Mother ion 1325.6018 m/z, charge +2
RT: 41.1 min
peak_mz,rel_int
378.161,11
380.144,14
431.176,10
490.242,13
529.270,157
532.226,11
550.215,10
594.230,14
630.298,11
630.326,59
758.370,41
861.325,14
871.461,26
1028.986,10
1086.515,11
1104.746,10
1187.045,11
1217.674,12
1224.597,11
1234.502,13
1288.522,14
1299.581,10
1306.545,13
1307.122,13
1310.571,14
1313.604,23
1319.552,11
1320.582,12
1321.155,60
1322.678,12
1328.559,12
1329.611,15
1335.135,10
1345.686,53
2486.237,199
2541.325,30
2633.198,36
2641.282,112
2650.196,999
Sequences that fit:
  YDDTVDTYNFAPVN[Deamidated]YIQTPQER, 80%
Peak labels: {"precursor": 2650.20, "y4": 529.27, "y5": 630.33, "y11": 1345.69, "y6": 758.37, "y7": 871.46, "b5": 594.23, "b11-NH3": 1288.52, "b10": 1234.50, "y17^2": 1028.99}

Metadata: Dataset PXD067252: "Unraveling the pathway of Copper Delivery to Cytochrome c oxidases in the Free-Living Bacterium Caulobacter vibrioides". The specimen is from Caulobacter vibrioides NA1000. Recorded for this sample: strain: NA1000; material: whole cells. The digestion used trypsin. Mass spectrometer used: timsTOF Pro.